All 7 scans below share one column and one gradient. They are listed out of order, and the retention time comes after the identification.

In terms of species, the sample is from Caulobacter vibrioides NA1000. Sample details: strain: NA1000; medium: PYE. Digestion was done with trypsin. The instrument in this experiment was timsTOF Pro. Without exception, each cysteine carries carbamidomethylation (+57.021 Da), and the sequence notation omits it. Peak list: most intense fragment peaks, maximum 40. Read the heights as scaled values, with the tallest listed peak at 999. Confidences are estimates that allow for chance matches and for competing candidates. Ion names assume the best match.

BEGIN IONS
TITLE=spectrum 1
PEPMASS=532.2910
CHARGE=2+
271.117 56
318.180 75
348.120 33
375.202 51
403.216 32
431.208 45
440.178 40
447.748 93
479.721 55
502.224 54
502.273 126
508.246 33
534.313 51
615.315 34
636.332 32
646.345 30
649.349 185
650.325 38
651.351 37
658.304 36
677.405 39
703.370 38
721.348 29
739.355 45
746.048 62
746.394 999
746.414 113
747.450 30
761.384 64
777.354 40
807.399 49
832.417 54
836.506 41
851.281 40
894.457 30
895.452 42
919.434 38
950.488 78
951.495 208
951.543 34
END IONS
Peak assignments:
  403.216 y3
  502.273 y4
  649.349 y5
  746.394 y6
  950.488 y8
  318.180 b3
Proposed peptides: {"IGFPFVMRP": 0.99}
Retention time: 49.8 min

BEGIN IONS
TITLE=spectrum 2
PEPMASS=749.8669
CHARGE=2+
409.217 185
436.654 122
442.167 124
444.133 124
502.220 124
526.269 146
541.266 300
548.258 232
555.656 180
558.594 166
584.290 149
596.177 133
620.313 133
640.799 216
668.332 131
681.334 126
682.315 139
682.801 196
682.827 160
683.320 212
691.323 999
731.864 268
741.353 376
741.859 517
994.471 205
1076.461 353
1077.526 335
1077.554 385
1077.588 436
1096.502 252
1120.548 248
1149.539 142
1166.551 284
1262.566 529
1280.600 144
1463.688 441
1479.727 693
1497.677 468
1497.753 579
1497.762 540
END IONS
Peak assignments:
  409.217 b4
  681.334 b7
  994.471 b10
  548.258 b11++
  1166.551 b12
  1280.600 b13
  640.799 b13++
  691.323 b14++
  1149.539 b12-NH3
  1262.566 b13-H2O
  682.315 b14-H2O++
  682.801 b14-NH3++
  741.353 parent-NH3++
  741.859 parent-NH3++ iso1
Proposed peptides: {"AVHTGSQQANTANTV": 0.99}
Retention time: 12.2 min

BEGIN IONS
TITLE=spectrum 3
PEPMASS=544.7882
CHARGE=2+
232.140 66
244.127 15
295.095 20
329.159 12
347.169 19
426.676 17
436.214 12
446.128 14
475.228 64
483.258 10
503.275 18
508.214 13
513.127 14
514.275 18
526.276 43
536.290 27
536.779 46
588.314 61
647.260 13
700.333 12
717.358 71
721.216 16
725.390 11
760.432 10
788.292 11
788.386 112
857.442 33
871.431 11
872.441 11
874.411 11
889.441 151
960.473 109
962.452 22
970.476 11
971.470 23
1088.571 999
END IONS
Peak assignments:
  232.140 y2
  347.169 y3
  475.228 y4
  588.314 y5
  717.358 y6
  788.386 y7
  889.441 y8
  960.473 y9
  857.442 b8
  329.159 y3-H2O
  700.333 y6-NH3
  871.431 y8-H2O
  436.214 y8-H2O++
  483.258 b5-H2O
  725.390 b7-NH3
  1088.571 parent
  872.441 y8-H2O iso1
Proposed peptides: {"KATAELQN[Deamidated]GR": 0.95}
Retention time: 9.2 min

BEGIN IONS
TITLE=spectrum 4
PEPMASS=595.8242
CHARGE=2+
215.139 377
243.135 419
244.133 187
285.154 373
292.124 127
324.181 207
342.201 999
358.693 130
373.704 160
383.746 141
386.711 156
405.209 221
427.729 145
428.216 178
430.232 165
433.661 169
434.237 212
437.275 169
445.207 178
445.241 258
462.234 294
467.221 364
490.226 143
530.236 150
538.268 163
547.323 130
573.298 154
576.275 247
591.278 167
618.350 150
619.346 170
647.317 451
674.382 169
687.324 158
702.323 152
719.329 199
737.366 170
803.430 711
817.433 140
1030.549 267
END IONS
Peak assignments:
  445.241 y5
  573.298 y6
  243.135 b2
  342.201 b3
  618.350 b5
  803.430 b7
  1030.549 b9
  428.216 y5-NH3
  719.329 y7-NH3
  437.275 b4-H2O
  215.139 a2
  285.154 int GLN
  462.234 int IYQG
Proposed peptides: {"ELVIYQGLNAA": 0.99}
Retention time: 44.0 min

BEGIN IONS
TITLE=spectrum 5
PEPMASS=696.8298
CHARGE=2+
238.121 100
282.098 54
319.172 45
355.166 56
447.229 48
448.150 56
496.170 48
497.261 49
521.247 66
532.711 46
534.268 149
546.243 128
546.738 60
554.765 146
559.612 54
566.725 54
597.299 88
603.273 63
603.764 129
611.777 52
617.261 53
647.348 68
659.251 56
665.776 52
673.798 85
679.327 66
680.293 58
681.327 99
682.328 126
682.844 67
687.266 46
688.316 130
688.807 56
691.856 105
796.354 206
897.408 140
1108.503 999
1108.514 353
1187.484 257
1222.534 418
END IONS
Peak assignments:
  319.172 y3
  447.229 y4
  534.268 y5
  681.327 y6
  796.354 y7
  897.408 y8
  1108.503 y10
  554.765 y10++
  1222.534 y11
  611.777 y11++
  597.299 b6
  546.243 y10-NH3++
  603.273 y11-NH3++
  688.316 parent-NH3++
Proposed peptides: {"GLNPNTDFSQGSR": 0.99}
Retention time: 22.3 min

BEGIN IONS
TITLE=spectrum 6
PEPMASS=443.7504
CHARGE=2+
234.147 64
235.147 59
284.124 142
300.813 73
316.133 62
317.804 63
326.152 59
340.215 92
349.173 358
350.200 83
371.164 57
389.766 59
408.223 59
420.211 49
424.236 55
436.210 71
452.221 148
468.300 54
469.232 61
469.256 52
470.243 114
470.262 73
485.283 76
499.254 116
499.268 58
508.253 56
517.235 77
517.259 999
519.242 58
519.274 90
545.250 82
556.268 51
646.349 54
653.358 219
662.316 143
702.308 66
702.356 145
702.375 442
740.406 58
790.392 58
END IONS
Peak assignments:
  234.147 y2
  349.173 y3
  420.211 y4
  517.259 y5
  702.375 y7
  653.358 b7
  740.406 b8
  499.254 y5-H2O
  284.124 int PAN[Deamidated]
Proposed peptides: {"ALGKPAN[Deamidated]SK": 0.95}
Retention time: 7.3 min

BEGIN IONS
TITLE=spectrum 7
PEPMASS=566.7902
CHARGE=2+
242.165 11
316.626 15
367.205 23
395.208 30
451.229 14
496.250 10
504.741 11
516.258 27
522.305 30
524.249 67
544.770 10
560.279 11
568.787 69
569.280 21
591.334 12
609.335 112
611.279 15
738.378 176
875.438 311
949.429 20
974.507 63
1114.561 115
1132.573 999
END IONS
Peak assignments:
  522.305 y4
  609.335 y5
  738.378 y6
  875.438 y7
  974.507 y8
  395.208 b4
  524.249 b5
  611.279 b6
  496.250 a5
  1132.573 parent
Proposed peptides: {"TGVHESFTVR": 0.99}
Retention time: 19.3 min